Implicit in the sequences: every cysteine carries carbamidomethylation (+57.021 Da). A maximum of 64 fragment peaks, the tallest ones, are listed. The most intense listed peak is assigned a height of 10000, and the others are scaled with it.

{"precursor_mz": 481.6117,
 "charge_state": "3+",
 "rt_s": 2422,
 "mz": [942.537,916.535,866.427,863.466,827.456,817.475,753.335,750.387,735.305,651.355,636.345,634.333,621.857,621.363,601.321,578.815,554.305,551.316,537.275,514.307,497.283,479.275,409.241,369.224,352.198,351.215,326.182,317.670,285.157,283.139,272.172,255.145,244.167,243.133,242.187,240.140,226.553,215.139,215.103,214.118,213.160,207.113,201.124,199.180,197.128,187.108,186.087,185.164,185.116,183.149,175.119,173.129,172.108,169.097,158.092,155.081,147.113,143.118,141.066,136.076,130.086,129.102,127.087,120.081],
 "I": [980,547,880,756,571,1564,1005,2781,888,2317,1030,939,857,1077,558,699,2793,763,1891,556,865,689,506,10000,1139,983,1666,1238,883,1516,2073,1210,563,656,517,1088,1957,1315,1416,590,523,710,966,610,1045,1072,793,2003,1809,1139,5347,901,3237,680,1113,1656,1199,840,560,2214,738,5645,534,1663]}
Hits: {"ELVNAVAEKTQLK": "highly likely, 90%"}
Formula: C63H111N17O21 | Precursor error: -0.5 ppm | Protein: Bacterial nucleoid DNA-binding protein (Ferpe_0009, H9U9H9) | Protein positions: 5-17 | Protein's organism: Fervidobacterium pennivorans | Stretches of unproven order: E1-L2, N4-A5, A7-L12
Peak labels: y1-18 at 129.102, y7 at 817.475, a2 at 215.139, y1 at 147.113, y10^2+ at 551.316, y1-17 at 130.086, b2 at 243.133, y8 at 916.535, y2-18 at 242.187, y7^2+ at 409.241

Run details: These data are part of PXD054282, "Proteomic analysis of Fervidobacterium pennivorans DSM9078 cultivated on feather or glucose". Taxon: Fervidobacterium pennivorans DSM 9078. Recorded for this sample: strain: DSM 9078; genome: CP003260. Digested with trypsin. The mass spectrometer was Orbitrap Exploris 480.